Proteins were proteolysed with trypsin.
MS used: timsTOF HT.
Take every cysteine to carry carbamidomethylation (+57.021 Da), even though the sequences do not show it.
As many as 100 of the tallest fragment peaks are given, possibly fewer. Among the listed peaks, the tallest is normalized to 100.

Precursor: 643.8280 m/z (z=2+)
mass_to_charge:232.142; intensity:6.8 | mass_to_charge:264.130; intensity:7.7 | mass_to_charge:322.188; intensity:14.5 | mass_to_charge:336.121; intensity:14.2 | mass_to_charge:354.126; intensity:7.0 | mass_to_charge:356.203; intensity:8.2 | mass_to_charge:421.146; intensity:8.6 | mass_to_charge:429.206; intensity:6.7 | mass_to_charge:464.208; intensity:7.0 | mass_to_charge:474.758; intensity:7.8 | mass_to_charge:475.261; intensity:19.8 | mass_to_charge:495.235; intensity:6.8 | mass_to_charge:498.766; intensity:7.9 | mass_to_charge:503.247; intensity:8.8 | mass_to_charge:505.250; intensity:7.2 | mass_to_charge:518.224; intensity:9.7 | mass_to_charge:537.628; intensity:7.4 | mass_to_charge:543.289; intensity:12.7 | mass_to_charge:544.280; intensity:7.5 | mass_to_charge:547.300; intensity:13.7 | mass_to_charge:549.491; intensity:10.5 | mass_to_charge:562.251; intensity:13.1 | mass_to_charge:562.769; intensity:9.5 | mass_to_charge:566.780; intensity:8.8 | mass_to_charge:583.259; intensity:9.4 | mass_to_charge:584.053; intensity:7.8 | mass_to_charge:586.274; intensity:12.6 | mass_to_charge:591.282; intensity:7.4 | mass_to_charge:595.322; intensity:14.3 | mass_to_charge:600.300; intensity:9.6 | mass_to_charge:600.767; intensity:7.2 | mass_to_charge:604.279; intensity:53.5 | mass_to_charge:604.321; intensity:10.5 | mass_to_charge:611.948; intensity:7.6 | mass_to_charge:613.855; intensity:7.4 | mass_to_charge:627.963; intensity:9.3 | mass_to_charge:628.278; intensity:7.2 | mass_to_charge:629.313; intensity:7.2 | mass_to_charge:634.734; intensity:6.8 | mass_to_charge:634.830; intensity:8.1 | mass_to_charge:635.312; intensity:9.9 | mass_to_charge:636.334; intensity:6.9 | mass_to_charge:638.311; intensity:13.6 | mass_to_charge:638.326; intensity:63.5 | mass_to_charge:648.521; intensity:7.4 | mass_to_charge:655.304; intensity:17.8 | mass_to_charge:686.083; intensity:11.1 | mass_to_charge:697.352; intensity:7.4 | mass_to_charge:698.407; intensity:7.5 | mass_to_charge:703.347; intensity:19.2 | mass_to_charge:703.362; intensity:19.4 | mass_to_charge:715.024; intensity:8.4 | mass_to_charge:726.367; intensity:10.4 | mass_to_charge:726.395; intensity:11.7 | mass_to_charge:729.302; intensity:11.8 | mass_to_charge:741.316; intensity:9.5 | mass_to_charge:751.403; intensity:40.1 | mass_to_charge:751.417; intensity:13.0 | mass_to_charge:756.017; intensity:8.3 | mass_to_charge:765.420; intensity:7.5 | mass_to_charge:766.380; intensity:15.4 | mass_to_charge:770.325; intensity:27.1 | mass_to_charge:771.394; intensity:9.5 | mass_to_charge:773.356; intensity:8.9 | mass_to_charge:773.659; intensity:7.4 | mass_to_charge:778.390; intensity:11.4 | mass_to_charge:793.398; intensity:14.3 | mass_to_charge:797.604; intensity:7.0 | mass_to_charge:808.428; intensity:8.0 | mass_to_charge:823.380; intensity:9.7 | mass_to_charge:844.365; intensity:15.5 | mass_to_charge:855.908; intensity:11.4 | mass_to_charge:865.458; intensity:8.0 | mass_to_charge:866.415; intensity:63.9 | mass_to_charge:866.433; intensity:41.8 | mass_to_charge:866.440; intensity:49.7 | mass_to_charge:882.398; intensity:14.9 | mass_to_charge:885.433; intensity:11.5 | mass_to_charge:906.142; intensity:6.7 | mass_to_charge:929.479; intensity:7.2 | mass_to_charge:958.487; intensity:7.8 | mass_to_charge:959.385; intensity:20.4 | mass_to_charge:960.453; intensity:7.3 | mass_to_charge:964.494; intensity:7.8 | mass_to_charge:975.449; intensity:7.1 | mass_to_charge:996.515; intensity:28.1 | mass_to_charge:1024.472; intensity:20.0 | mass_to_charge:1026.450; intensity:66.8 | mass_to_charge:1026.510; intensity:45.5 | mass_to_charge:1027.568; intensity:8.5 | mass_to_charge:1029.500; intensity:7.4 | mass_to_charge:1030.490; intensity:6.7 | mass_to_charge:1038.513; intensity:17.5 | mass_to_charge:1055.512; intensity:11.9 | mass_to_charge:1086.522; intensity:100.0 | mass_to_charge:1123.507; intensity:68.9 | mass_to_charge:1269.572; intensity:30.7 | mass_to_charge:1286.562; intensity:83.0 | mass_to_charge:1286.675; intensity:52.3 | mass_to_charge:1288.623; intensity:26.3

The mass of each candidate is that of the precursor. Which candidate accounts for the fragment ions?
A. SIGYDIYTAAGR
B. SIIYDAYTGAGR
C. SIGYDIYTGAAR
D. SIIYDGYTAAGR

Final answer: A, SIGYDIYTAAGR. b and y ions that find a matching peak: 9 for A, 4 for B, 7 for C and 6 for D.

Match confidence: 0.99
Fragment matches: 232.142 (y2+); 356.203 (y4-H2O+); 475.261 (y5+); 518.224 (b5-H2O+); 600.300 (y11++); 635.312 (precursor-NH3++); 638.326 (y6+); 751.403 (y7+); 866.440 (y8+); 1029.500 (y9+); 1055.512 (b10+); 1086.522 (y10+)